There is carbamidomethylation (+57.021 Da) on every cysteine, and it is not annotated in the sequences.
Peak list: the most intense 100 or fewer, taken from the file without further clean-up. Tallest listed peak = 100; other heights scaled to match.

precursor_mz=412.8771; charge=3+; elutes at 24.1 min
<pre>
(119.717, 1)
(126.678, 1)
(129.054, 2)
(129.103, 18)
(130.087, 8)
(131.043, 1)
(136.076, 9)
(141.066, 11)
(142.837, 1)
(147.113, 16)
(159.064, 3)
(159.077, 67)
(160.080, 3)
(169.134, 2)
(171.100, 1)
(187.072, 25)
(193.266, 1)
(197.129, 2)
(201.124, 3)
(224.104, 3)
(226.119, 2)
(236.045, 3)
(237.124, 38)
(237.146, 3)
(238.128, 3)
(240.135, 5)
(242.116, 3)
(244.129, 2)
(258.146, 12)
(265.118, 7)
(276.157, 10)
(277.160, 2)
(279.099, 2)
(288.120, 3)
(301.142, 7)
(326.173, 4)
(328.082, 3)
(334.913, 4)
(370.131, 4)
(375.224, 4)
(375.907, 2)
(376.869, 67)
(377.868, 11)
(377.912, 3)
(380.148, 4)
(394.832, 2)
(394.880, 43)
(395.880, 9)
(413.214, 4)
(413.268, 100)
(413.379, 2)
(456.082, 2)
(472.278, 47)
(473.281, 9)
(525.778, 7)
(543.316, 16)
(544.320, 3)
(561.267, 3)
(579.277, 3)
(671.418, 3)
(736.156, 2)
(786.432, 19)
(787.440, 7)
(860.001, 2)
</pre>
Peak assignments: y1-H2O (129.103), y1-NH3 (130.087), immonium Y (136.076), y1 (147.113), a2 (159.077), a2 M+1 (160.080), internal PV-CO (169.134), b2 (187.072), internal PV (197.129), internal TY-CO (237.124), internal TY-CO M+1 (238.128), internal DK (244.129), y2-H2O (258.146), internal TY (265.118), y2 (276.157), y2 M+1 (277.160), internal YD (279.099), b3 (288.120), internal PVE (326.173), y3 (375.224), internal TYD (380.148), y4 (472.278), y4 M+1 (473.281), y9++ (525.778), y5 (543.316), y5 M+1 (544.320), y6 (671.418), y7 (786.432), y7 M+1 (787.440)
Putative peptide: DATYDKAPVEK
Reliability: almost certain, 99%
Mods: none
Chemical formula: C54H85N13O20
Theoretical neutral mass: 1235.6034 Da
Precursor mass error: +4.9 ppm
Matched intensity: 53%
Precursor neutral mass: 1235.609 Da
Order not fixed by the main ion series: D1-A2

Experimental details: The biological source of the sample is Homo sapiens. Fragmentation used: HCD.